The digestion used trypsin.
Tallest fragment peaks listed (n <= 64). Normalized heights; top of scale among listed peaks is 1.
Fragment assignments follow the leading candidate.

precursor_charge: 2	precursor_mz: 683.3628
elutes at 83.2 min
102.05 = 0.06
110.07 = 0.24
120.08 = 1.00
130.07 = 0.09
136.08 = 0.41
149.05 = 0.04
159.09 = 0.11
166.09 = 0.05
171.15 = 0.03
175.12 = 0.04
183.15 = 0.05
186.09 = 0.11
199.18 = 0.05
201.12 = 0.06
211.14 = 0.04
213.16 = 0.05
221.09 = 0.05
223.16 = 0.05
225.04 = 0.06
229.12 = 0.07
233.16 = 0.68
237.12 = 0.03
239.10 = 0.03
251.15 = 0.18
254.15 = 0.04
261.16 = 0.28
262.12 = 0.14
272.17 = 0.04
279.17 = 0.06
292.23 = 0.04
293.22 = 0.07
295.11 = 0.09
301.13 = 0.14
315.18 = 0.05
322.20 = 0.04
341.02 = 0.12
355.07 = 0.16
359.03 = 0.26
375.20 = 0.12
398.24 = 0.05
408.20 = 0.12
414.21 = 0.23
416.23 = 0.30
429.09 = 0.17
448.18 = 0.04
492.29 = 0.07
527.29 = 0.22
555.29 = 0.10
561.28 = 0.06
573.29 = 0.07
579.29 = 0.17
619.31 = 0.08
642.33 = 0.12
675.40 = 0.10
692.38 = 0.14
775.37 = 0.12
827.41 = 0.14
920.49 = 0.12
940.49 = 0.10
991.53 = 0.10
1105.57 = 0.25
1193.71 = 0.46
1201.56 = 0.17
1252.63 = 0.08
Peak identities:
mz,ion
110.07,imm. H
120.08,imm. F
136.08,imm. Y
166.09,y(1)
186.09,NA internal
201.12,DI-CO internal
223.16,HL-CO internal
229.12,DI internal
233.16,a(2)
251.15,HL internal
261.16,b(2)
262.12,FN internal
279.17,y(2)
301.13,YH internal
375.20,b(3)
416.23,y(3)
561.28,b(5)
579.29,y(4)
692.38,y(5)
920.49,y(7)
991.53,y(8)
1105.57,y(9)
1252.63,y(10)
Call: IFNADIIYHLF
Confidence: firm, 99%
PTMs: none
Theoretical neutral mass: 1364.7129 Da
Precursor error: -1.3 ppm
Bonds covered: 10 of 10
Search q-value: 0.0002
Precursor neutral mass: 1364.711 Da